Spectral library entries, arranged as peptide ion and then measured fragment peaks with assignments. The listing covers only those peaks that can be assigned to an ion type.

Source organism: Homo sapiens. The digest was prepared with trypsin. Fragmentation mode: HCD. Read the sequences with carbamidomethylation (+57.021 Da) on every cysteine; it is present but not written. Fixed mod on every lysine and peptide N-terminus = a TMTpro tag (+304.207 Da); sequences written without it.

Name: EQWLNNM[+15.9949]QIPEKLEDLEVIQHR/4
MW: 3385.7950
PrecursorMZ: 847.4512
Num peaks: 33
159.091 23 imm W
175.119 14 y1
213.159 9 internal-VI
276.101 4 internal-M[+15.9949]Q
305.214 11 cleaved tag
324.191 9 internal-LEV-H2O
342.202 13 internal-LEV
390.144 5 internal-NM[+15.9949]Q
434.256 15 b1
440.235 5 y3
455.285 7 internal-LEVI
534.318 7 a2
545.285 6 b2-NH3
553.318 5 y4
562.314 39 b2
652.387 8 y5
659.401 4 internal-PEK
720.397 10 a3
748.392 35 b3
781.428 6 y6
861.476 25 b4
894.513 15 y7
947.026 5 y13-NH3^2
955.534 55 y13^2
956.036 100 y13^2 M+1
975.520 14 b5
1009.539 7 y8
1012.076 6 y14^2
1012.580 9 y14^2 M+1
1016.555 5 internal-PEKLED
1017.562 6 internal-PEKLED M+1
1089.562 7 b6
1138.583 5 y9
Estimated probability: 90%

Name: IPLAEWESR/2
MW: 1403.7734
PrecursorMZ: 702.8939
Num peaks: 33
158.092 11 y1-NH3
159.091 28 imm W
175.118 21 y1
183.149 21 internal-PL-CO
185.128 3 internal-LA
201.087 4 internal-AE
211.144 17 internal-PL
245.124 7 y2-NH3
262.150 36 y2
282.180 17 internal-PLA
288.133 4 internal-EW-CO
298.118 4 internal-EW-H2O
305.213 32 cleaved tag
316.128 7 internal-EW
390.302 30 a1
391.193 4 y3
411.222 18 internal-PLAE
418.297 65 b1
560.244 4 y4-NH3
577.271 26 y4
597.300 5 internal-PLAEW
628.433 8 b3
693.886 6 p-H2O^2
699.470 5 b4
706.314 5 y5
726.341 6 internal-PLAEWE
777.350 7 y6
828.512 15 b5
890.433 3 y7
969.475 4 y8-H2O
970.460 9 y8-NH3
987.485 100 y8
1143.631 6 b7
Estimated probability: 99%